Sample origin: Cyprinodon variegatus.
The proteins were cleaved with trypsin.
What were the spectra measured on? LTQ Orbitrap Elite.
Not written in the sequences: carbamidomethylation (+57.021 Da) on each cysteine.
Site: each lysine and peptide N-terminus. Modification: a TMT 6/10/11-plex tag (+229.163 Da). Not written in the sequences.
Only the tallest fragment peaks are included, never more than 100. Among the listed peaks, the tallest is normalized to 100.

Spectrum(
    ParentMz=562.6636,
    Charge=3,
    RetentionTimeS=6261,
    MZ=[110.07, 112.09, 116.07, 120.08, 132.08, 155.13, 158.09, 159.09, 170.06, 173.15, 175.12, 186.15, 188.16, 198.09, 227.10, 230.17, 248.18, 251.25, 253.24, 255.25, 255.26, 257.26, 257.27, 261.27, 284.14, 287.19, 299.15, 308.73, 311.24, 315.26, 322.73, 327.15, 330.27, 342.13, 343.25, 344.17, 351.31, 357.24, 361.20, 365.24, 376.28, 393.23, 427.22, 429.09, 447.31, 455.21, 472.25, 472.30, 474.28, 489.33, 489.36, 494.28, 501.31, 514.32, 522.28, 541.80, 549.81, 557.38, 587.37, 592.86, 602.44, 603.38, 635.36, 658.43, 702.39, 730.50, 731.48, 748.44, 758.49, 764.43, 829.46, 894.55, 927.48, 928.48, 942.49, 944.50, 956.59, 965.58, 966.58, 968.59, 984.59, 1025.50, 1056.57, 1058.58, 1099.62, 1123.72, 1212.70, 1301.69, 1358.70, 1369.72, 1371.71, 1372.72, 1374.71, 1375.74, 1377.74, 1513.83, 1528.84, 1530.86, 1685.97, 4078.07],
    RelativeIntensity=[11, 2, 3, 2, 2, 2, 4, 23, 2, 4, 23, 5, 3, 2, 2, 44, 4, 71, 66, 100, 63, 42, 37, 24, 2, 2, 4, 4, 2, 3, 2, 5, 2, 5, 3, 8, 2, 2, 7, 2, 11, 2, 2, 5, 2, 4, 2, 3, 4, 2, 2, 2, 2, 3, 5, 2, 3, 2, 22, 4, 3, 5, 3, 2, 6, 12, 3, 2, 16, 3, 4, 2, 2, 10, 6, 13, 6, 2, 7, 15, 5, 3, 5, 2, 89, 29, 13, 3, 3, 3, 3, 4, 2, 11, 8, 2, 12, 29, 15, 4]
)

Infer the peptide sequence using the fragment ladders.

The neutral mass is 1684.969 Da for the 3+ precursor at m/z 562.6636.

Reading the y ions from the C-terminus, with water plus a proton (19.018) as the start:
y1 175.12: +156.10 = R
y2 361.20: +186.08 = W
y3 474.28: +113.08 = L/I
y4 587.37: +113.09 = L/I
y5 702.39: +115.02 = D
y7 928.48: +226.09 = perhaps E + P (order unknown)
What remains between the final y ion and the whole peptide (MH+)? 757.50 = a gap of unknown composition

b series, N-terminal residue first, counted from a proton (1.007):
b1 287.19: +286.18 = G with the terminal +229.16
b3 758.49: +471.30 = perhaps K(+229.16) + N (order unknown)
b5 984.59: +226.10 = perhaps E + P (order unknown)
b6 1099.62: +115.03 = D
b7 1212.70: +113.08 = L/I
From the last b ion to the whole peptide (MH+ - H2O): 455.27 = a gap of unknown composition

From these steps alone: G[gap 471.30][gap 226.10]DLLWR. Each L may be isoleucine.

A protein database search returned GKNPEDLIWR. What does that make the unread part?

Gap 471.30 -> K(+229.16)N (471.301)
Gap 226.10 -> PE (226.095)
Its calculated mass is 1684.967 Da, and the precursor gives 1684.969.

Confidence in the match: 0.99
Interpreted peaks: 175.12: y_1, 361.20: y_2, 474.28: y_3, 587.37: y_4, 702.39: y_5, 928.48: y_7, 287.19: b_1, 322.73: b_2 2+, 758.49: b_3, 984.59: b_5, 1099.62: b_6, 1212.70: b_7, 158.09: y_1-NH3, 344.17: y_2-NH3, 1025.50: y_8-NH3, 966.58: b_5-H2O, 541.80: b_6-NH3 2+, 730.50: a_3, 956.59: a_5, 1685.97: p, 342.13: int PED, 455.21: int PEDL, 112.09: imm R-NH3, 159.09: imm W, 230.17: whole tag